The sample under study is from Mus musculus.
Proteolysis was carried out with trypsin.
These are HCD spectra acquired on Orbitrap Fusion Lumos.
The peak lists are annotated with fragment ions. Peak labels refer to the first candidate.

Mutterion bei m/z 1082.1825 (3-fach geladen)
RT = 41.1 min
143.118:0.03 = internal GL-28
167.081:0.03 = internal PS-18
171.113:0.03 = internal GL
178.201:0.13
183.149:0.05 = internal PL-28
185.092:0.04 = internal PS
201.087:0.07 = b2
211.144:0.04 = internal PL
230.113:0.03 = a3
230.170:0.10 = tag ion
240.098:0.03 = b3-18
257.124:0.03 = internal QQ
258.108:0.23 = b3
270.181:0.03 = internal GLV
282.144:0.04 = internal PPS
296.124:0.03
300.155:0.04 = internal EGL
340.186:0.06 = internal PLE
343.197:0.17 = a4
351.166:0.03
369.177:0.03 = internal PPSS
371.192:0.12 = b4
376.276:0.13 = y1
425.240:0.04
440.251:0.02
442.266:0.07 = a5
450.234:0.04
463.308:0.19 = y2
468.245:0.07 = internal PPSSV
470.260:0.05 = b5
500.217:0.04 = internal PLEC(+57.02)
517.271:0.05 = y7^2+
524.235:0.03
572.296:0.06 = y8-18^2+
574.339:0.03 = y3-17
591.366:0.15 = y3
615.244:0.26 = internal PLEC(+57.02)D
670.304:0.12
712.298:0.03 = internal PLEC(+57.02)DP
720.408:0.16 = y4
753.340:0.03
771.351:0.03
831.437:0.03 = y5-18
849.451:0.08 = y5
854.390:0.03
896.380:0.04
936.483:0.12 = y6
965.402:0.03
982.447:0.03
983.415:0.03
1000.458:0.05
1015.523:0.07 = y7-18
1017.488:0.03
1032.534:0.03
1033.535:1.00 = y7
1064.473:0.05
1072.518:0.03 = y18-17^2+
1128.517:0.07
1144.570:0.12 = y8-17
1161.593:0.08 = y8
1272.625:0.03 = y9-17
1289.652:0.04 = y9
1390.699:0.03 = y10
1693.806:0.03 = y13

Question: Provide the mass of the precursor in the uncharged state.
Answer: Taking the proton mass 1.00728 off the m/z and then multiplying by 3 gives 3243.526 Da.

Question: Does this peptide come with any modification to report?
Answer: Yes (carbamidomethylation on C9 and a TMT 6/10/11-plex tag on K28).

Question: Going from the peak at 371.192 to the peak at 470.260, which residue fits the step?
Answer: Here the gap is 99.068, a match for valine (V) with its residue mass of 99.068.

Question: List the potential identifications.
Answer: AEGLVPLEC(+57.02)DPPSSVSDTTQQPSEEQSK(+229.16) (confident, 99%)